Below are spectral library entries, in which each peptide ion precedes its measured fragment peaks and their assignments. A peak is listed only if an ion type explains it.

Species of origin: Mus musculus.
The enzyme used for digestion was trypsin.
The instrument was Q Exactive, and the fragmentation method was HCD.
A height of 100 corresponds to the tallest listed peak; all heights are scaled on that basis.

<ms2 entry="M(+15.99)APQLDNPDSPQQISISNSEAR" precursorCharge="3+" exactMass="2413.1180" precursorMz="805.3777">
<peak_mz>175.118 191.084 212.102 213.087 219.079 226.118 246.155 339.201 354.176 410.235 454.228 557.276 568.270 576.272 653.288 656.824 663.303 665.334 769.320 776.385 786.339 846.399 863.419 976.508 1068.434 1085.454 1087.533 1104.560 1329.669</peak_mz>
<h>9 6 4 5 8 30 14 6 24 5 18 7 13 7 9 5 37 5 6 21 11 6 100 29 8 9 7 22 8</h>
<annotation>"y1" "a2" "internal NP" "internal PD" "b2" "internal PQ" "y2" "internal PQL" "internal PQQ" "internal APQL" "internal PQLD" "b5" "internal PQLDN" "y5" "internal PDSPQQ" "y12-NH3^2" "y6" "y12^2" "b7-NH3" "y7" "b7" "y8-NH3" "y8" "y9" "b10-NH3" "b10" "y10-NH3" "y10" "y12"</annotation>
</ms2>
Match probability: 99%

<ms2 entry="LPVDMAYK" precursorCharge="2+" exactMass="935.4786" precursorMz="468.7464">
<peak_mz>70.065 72.081 84.081 86.097 129.102 130.086 136.075 147.112 169.133 183.148 197.128 211.143 310.175 312.154 318.110 381.213 412.202 443.193 512.252 514.234 627.279 726.345 823.399</peak_mz>
<h>94 38 25 100 19 9 12 15 21 13 5 4 9 11 5 3 19 4 9 6 15 11 12</h>
<annotation>"imm. P" "imm. V" "imm. K-NH3" "imm. L/I" "y1-H2O" "y1-NH3" "imm. Y" "y1" "internal PV-CO" "a2" "internal PV" "b2" "y2" "internal PVD" "internal DMA" "y3" "y7^2" "internal PVDM" "y4" "internal PVDMA" "y5" "y6" "y7"</annotation>
</ms2>
Match probability: 99%

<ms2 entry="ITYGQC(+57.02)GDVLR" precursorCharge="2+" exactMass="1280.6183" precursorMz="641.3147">
<peak_mz>101.071 133.042 136.075 158.091 175.118 186.086 187.143 193.096 197.128 215.138 221.091 237.122 247.107 265.117 271.175 288.202 304.128 322.139 333.084 346.116 349.149 360.193 387.270 415.202 424.205 432.152 444.204 450.196 452.716 485.270 502.296 509.179 525.245 525.737 534.248 559.318 702.322 719.347 829.393 830.380 847.405 887.400 904.426 1050.466 1067.489 1150.520 1168.537</peak_mz>
<h>14 2 91 2 23 6 42 3 16 26 8 35 2 10 2 9 2 5 3 1 9 5 27 10 3 1 6 2 2 1 5 2 1 5 7 30 2 58 2 8 17 10 100 3 67 3 21</h>
<annotation>"imm. Q" "imm. C(cam)" "imm. Y" "y1-NH3" "y1" "internal GQ" "a2" "internal YG-CO" "b2-H2O" "b2" "internal YG" "internal TY-CO" "internal TY-H2O" "internal TY" "y2-NH3" "y2" "internal TYG-H2O" "internal TYG" "internal C(+57.02)GD" "internal GQC(+57.02)" "internal YGQ" "b3-H2O" "y3" "y7-H2O^2" "y7^2" "internal C(+57.02)GDV" "y8-NH3^2" "internal TYGQ" "y8^2" "y4-NH3" "y4" "internal YGQC(+57.02)" "y9-H2O^2" "y9-NH3^2" "y9^2" "y5" "y6-NH3" "y6" "y7-H2O" "y7-NH3" "y7" "y8-NH3" "y8" "y9-NH3" "y9" "y10-H2O" "y10"</annotation>
</ms2>
Match probability: 99%

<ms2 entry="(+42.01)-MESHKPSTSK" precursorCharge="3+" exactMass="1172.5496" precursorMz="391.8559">
<peak_mz>84.045 84.081 102.055 104.053 110.071 129.102 130.086 146.063 147.112 174.058 234.144 335.190 422.223 436.234 491.749 500.754 501.262 519.276 647.370</peak_mz>
<h>19 93 22 73 45 100 20 62 27 23 18 8 11 10 23 9 10 47 16</h>
<annotation>"imm. E-H2O" "imm. K-NH3" "imm. E" "imm. M" "imm. H" "y1-H2O" "y1-NH3" "a1" "y1" "b1" "y2" "y3" "y4" "y8^2" "y9-H2O^2" "y9^2" "y5-H2O" "y5" "y6"</annotation>
</ms2>
Match probability: 99%